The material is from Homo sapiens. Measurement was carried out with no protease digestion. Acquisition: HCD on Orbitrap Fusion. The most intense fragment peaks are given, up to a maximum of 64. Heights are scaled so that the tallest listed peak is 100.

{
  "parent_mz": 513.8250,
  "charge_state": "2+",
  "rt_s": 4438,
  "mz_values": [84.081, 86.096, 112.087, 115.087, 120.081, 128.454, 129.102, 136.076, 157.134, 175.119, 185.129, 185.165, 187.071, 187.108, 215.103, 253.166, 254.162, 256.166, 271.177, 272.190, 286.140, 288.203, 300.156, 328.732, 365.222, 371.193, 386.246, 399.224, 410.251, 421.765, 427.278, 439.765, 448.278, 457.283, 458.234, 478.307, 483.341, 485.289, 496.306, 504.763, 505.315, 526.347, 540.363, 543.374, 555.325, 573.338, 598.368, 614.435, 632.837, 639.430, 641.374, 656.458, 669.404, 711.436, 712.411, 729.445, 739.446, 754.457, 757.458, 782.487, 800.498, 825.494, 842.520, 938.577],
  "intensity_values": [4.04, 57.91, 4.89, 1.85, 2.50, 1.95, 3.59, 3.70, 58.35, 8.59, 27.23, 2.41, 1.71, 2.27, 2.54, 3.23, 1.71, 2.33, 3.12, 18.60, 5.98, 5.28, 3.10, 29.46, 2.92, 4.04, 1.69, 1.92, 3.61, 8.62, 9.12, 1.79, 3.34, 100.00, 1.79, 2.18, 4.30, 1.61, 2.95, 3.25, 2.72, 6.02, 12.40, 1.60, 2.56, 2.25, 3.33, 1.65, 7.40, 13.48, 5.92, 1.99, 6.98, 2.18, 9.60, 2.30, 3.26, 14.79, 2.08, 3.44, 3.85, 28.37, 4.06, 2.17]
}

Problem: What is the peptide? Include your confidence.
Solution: ALADVLRRL
Confidence: good, 95%

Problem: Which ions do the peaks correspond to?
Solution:
288.20: y2+ +RL
656.46: y5+ +VLR
328.73: y5++
386.25: y6++ +D
842.52: y7+ +A
421.77: y7++
478.31: y8++ +L
185.13: b2+ +AL
256.17: b3+ +A
371.19: b4+ +D
739.45: b7+ +VLR
448.28: b8++ +R
271.18: y2-NH3+
427.28: y3-NH3+
540.36: y4-NH3+
639.43: y5-NH3+
754.46: y6-NH3+
825.49: y7-NH3+
938.58: y8-NH3+
439.77: b8-NH3++
157.13: a2+
505.32: p-NH3++
187.07: int. AD
187.11: int. DV-CO
215.10: int. DV
286.14: int. ADV
300.16: int. LAD
399.22: int. LADV
86.10: imm L/I
112.09: imm R-NH3

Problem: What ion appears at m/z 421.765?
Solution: Ion: y7++. m/z: 421.765. Corresponds to the last 7 residues (ADVLRRL), charge 2+.

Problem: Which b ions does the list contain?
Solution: b2, b3, b4, b7 and b8.

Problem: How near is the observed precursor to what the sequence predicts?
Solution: The theoretical value, m/z 513.8246, yields a relative error of +0.9 ppm.